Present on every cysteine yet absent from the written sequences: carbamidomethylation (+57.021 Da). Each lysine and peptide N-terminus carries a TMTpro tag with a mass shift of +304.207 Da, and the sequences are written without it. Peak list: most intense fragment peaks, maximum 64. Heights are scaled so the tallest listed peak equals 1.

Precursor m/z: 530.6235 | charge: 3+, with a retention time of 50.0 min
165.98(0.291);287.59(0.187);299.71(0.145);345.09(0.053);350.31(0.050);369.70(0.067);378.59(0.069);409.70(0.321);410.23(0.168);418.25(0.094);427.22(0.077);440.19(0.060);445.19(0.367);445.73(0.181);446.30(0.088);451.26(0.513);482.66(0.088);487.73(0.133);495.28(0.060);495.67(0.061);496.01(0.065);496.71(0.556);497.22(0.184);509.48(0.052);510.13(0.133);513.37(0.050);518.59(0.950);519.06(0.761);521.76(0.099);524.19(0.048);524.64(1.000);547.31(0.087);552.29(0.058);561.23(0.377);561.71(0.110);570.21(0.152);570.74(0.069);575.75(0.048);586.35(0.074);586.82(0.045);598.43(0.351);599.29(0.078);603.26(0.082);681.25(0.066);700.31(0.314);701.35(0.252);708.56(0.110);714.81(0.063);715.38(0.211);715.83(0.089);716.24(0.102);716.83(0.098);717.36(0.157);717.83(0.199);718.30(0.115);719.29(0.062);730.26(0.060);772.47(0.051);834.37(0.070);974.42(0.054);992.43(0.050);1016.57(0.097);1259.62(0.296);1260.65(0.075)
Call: LPAVSEDQDRR, good
PTMs: only the fixed ones
Elemental formula: C60[13C]7H113N19[15N]2O23
Precursor mass error: -0.4 ppm
Explained intensity: 28%
Bonds covered: 7 of 10
Source protein: Phenylpropionate dioxygenase-related ring-hydroxylating dioxygenase, large terminal subunit (KY5_1142, A0A291Q322)
Protein's organism: Streptomyces formicae
Order taken from the database: P2-A3, V4-S5, Q8-D9
Labelled peaks: p-18^3 at 524.64; b6^2 at 451.26; y6^2 at 409.70; b9 at 1259.62; y4^2 at 287.59; b2-18 at 497.22; b10^2 at 708.56; b7 at 1016.57; b1 at 418.25; b9 iso1 at 1260.65; b3 at 586.35; y5^2 at 345.09; b5 at 772.47; y10^2 at 586.82

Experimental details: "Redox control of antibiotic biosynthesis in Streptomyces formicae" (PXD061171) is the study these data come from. Sampled organism(s): Streptomyces formicae. Sample details: material: whole-cell biomass; medium: SFM agar; time: 5 days growth. Protease for the digest: trypsin. MS2 spectra: CID, acquired on Orbitrap Eclipse. Fragment tolerance: 0.5 m/z.